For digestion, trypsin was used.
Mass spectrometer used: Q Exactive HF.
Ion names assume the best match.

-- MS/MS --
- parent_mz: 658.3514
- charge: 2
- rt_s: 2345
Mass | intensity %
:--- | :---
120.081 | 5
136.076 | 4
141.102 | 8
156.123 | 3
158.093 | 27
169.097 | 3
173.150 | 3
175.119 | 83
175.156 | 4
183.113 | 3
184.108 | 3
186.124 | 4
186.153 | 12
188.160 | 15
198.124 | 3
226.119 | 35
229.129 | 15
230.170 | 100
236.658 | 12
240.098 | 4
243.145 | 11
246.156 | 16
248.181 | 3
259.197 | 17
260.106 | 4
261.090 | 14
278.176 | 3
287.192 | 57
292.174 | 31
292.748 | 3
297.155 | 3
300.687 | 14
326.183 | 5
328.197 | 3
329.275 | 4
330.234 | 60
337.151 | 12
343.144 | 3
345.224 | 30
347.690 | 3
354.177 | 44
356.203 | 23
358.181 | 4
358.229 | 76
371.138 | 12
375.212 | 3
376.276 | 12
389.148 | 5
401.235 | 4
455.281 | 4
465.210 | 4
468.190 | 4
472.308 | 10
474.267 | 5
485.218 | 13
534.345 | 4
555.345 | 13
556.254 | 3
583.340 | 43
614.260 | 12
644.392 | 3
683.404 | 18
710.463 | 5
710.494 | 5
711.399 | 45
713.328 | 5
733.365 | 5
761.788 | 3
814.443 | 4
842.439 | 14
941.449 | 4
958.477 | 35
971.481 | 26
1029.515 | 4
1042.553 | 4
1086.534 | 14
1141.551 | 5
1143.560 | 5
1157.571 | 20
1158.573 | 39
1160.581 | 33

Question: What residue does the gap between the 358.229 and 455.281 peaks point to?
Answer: It works out to 97.052, which fits proline (P) (residue mass 97.053).

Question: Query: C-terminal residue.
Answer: Arginine, R.

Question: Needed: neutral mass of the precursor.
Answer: The neutral mass is 1314.688 Da, from (m/z − 1.00728) × 2.

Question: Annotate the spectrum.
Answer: 175.119 (y1), 246.156 (y2), 345.224 (y3), 474.267 (y4), 733.365 (y6), 958.477 (y8), 1029.515 (y9), 287.192 (b1), 358.229 (b2), 455.281 (b3), 583.340 (b4), 711.399 (b5), 842.439 (b6), 971.481 (b7), 158.093 (y1-NH3), 229.129 (y2-NH3), 328.197 (y3-NH3), 358.181 (y6-H2O++), 941.449 (y8-NH3), 259.197 (a1), 330.234 (a2), 555.345 (a4), 683.404 (a5), 814.443 (a6), 141.102 (internal AP-CO), 169.097 (internal AP), 198.124 (internal PQ-CO), 226.119 (internal PQ), 260.106 (internal QM), 261.090 (internal ME), 297.155 (internal APQ), 354.177 (internal PQQ), 371.138 (internal QME-H2O), 389.148 (internal QME), 485.218 (internal PQQM), 614.260 (internal PQQME), 713.328 (internal PQQMEV), 230.170 (intact tag)

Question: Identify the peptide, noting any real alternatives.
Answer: {"[TMT6plex]-GAPQQMEVAR": 0.99}

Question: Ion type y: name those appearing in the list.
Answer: y1, y2, y3, y4, y6, y8 and y9.

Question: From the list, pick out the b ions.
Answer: b1, b2, b3, b4, b5, b6 and b7.

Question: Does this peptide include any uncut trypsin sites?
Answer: Missed sites: 0.